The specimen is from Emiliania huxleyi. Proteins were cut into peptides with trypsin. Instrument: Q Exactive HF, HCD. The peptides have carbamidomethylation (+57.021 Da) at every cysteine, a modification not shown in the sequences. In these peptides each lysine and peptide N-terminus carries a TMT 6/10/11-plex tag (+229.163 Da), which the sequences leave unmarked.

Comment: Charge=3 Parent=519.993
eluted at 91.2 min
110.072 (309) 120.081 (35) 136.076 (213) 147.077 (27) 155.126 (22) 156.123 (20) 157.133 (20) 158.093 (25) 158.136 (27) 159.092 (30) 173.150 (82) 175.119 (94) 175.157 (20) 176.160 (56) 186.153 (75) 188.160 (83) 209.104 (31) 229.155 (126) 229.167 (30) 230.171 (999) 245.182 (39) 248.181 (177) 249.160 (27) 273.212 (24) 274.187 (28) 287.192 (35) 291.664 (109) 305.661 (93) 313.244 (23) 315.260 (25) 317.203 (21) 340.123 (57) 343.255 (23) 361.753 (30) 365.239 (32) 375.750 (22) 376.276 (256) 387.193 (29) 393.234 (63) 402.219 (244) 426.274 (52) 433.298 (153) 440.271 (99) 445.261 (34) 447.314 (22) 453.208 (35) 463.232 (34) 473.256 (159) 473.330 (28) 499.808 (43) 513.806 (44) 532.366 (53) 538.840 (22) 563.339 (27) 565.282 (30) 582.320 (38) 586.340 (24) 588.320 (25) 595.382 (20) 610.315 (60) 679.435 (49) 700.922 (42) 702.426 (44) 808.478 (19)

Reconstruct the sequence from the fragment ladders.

Given a precursor m/z of 519.993 and a charge of 3+, the neutral mass equals 1556.957 Da.

Start at 19.018 (water plus a proton) and follow the y series from the C-terminus:
y1 376.276: +357.258 = K(+229.16)
y2 433.298: +57.022 = G
y3 532.366: +99.068 = V
y4 679.435: +147.069 = F
y5 808.478: +129.043 = E
From the last y ion up to MH+: 749.49 = possibly K(+229.16) + Y, after taking off the terminal +229.16 (order not shown)

So far the sequence reads [749.49 Da]EFVGK, with masses in place of the unread parts.

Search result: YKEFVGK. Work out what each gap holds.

(tmt)-YK(tmt) weighs 749.484, for the gap of 749.49.
Its calculated mass is 1556.953 Da, and the precursor gives 1556.957.

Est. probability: 0.99
Peak identities:
120.08  imm(F)
136.08  imm(Y)
230.17  intact tag
365.24  a1
375.75  b2++
376.28  y1
393.23  b1
433.30  y2
440.27  b3++
513.81  b4++
532.37  y3
563.34  b5++
679.44  y4
808.48  y5